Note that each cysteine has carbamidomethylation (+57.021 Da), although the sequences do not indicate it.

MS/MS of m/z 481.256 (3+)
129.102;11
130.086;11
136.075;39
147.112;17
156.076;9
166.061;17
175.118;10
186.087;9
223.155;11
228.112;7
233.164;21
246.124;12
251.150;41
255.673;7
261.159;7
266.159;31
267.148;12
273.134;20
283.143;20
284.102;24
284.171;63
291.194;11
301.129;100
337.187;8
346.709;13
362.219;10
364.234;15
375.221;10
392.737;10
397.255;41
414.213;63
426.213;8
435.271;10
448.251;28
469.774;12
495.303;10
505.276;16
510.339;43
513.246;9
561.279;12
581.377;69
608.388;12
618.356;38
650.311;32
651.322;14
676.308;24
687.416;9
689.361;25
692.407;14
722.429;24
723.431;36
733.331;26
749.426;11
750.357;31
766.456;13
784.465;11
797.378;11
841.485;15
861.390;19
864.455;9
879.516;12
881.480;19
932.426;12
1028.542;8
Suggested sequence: YHLFDGQALLHK
Estimated probability: 0.99
Other contenders: none in contention
Modifications: none; Molecular formula: C68H100N18O17; Calculated mass: 1440.7514 Da; Cleavages seen: 10 of 11; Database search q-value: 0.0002; Protein: Retinoid isomerohydrolase (RPE65, Q16518); Taxon: Homo sapiens; Precursor neutral mass: 1440.746 Da
Peaks accounted for:
147.11  y1
284.17  y2
397.26  y3
510.34  y4
255.67  y4²⁺
581.38  y5
291.19  y5²⁺
766.46  y7
881.48  y8
1028.54  y9
301.13  b2
414.21  b3
561.28  b4
676.31  b5
733.33  b6
861.39  b7
932.43  b8
129.10  y1-H2O
130.09  y1-NH3
266.16  y2-H2O
267.15  y2-NH3
692.41  y6-NH3
346.71  y6-NH3²⁺
749.43  y7-NH3
375.22  y7-NH3²⁺
864.46  y8-NH3
273.13  a2
186.09  internal GQ
223.16  internal HL-CO
233.16  internal LF-CO
251.15  internal HL
261.16  internal LF
364.23  internal LLH
435.27  internal ALLH
513.25  internal HLFD
136.08  imm(Y)

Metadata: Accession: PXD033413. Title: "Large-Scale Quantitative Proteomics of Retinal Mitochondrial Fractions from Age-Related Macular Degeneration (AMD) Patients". Sample origin: Homo sapiens. RPE pellets freeze/thawed, differential centrifugation to organelle-enriched fraction; surfactant cocktail extraction, precipitation, on-pellet tryptic digestion; nano-LC (65 cm C18, 180 min) Orbitrap Fusion Lumos DDA, HCD, 240k MS1 (IonStar label-free). Experimental condition: material: retinal pigment epithelium, organelle-enriched fraction; clinical group: early AMD (Minnesota Grading System stage 2). Proteins were proteolysed with trypsin. MS instrument: Orbitrap Fusion Lumos.